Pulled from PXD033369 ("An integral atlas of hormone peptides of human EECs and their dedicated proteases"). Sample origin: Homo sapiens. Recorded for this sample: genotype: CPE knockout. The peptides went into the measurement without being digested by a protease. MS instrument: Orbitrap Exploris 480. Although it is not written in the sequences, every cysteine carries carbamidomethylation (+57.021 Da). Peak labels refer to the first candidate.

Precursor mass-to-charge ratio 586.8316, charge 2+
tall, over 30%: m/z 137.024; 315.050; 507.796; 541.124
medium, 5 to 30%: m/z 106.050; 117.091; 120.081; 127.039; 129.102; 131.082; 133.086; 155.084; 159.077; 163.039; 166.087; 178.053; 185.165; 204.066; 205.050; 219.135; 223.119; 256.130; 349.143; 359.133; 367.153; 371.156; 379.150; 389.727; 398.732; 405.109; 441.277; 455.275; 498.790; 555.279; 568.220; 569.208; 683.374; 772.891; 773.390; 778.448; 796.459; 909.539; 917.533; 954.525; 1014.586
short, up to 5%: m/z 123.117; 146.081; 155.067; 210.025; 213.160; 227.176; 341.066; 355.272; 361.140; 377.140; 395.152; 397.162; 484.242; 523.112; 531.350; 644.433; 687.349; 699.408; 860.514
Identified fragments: 106.05 (y1) | 219.14 (y2) | 531.35 (y5) | 644.43 (y6) | 860.51 (y8) | 917.53 (y9) | 1014.59 (y10) | 507.80 (y10(2+)) | 159.08 (b2) | 256.13 (b3) | 954.53 (b10) | 498.79 (y10-H2O(2+)) | 131.08 (a2) | 355.27 (int. KIL) | 371.16 (int. PGTD) | 484.24 (int. PGTDL) | 555.28 (int. PGTDLA)
Leading candidate: SAPGTDLAKILS
Reliability: 0.99
Elemental formula: C51H89N13O18
Share of listed intensity explained: 33%
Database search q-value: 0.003
Source protein: Keratin, type I cytoskeletal 19 (KRT19, P08727)
Observed mass: 1171.649 Da